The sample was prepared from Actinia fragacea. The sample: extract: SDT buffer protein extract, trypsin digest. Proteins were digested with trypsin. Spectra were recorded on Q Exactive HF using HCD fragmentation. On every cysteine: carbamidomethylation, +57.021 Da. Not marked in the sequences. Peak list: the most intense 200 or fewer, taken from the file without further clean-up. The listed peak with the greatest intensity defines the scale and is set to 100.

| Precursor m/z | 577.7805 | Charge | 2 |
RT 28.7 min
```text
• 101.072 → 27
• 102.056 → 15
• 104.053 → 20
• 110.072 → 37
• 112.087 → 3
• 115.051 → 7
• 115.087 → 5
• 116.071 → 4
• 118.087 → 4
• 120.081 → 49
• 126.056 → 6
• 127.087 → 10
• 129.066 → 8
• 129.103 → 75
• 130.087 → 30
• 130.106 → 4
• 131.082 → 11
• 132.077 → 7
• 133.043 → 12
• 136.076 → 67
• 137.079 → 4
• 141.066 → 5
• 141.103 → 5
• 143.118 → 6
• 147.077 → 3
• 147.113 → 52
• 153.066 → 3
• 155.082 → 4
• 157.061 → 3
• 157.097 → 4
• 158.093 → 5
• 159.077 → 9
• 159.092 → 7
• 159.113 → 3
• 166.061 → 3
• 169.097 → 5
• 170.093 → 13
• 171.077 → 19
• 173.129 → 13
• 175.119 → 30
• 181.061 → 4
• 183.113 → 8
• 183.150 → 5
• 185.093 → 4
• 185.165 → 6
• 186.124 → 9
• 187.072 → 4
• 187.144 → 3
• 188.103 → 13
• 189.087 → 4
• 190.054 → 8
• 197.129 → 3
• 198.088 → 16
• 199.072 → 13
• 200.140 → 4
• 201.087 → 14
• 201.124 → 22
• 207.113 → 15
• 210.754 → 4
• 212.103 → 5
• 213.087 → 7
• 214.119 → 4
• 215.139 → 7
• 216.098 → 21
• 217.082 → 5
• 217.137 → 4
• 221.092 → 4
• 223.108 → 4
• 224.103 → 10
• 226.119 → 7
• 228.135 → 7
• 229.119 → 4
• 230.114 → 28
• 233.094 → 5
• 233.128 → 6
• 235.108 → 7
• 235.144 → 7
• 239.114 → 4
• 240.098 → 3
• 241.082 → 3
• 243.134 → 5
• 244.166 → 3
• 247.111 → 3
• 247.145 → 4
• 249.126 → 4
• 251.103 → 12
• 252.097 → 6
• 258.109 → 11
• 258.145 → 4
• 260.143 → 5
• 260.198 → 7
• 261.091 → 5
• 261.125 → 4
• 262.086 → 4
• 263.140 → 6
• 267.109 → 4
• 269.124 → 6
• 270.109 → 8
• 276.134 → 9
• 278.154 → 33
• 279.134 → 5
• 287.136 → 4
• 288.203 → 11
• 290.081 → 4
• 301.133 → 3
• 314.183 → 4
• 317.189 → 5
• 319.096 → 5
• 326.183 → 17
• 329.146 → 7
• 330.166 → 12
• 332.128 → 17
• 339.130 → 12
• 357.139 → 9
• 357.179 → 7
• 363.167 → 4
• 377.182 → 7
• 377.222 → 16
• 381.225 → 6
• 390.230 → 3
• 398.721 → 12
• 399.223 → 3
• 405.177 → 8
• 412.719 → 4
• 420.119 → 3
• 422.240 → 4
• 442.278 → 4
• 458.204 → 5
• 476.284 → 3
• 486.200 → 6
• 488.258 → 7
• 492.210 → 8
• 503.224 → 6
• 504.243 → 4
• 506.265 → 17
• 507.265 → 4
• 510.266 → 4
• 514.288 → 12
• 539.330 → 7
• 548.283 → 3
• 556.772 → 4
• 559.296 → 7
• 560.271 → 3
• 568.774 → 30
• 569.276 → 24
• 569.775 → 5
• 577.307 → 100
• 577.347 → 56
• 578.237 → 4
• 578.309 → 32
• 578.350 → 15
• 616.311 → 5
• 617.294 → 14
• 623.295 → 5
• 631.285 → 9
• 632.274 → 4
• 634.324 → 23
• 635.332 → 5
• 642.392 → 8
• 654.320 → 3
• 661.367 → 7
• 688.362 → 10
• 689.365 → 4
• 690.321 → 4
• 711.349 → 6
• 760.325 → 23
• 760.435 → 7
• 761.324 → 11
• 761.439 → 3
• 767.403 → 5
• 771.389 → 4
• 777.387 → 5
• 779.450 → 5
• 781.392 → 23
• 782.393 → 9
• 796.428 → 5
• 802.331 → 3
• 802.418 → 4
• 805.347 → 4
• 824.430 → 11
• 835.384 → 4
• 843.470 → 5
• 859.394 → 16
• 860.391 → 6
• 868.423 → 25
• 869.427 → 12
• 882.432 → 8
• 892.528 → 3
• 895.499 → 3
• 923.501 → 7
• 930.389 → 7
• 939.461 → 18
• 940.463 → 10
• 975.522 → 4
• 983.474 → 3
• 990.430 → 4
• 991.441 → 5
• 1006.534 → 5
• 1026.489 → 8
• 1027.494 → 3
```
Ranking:
1. QSASFQEVMK (prob. 0.99)
Mods: none; Elemental formula: C49H79N13O17S; Precursor error: +2.3 ppm; Backbone bonds with an ion: 9 of 9; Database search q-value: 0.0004; Source protein: Uncharacterized protein LOC116287358 isoform X1 (LOC116287358, A0A6P8H366); Location: 81-90; Precursor neutral mass: 1153.546 Da; Residues whose order the peaks leave open: none
Interpreted peaks:
101.072,a1+
102.056,imm(E)
104.053,imm(M)
120.081,imm(F)
129.103,y1-H2O+
130.087,y1-NH3+
130.106,y1-H2O+ isotope
147.113,y1+
188.103,a2+
198.088,b2-H2O+
199.072,b2-NH3+
216.098,b2+
260.143,y2-H2O+
261.125,y2-NH3+
269.124,b3-H2O+
270.109,b3-NH3+
278.154,y2+
287.136,b3+
357.139,b4-NH3+
357.179,int QEV
363.167,int SFQ
377.222,y3+
405.177,int FQE
488.258,y4-H2O+
492.210,int SFQE
503.224,b5-H2O+
504.243,int FQEV
506.265,y4+
507.265,y4+ isotope
568.774,precursor-H2O++
569.276,precursor-H2O++ isotope
569.775,precursor-H2O++ 2nd isotope
616.311,y5-H2O+
617.294,y5-NH3+
631.285,b6-H2O+
632.274,b6-NH3+
634.324,y5+
635.332,y5+ isotope
760.325,b7-H2O+
761.324,b7-H2O+ isotope
781.392,y6+
782.393,y6+ isotope
859.394,b8-H2O+
860.391,b8-H2O+ isotope
868.423,y7+
869.427,y7+ isotope
939.461,y8+
940.463,y8+ isotope
990.430,b9-H2O+
991.441,b9-H2O+ isotope
1026.489,y9+
1027.494,y9+ isotope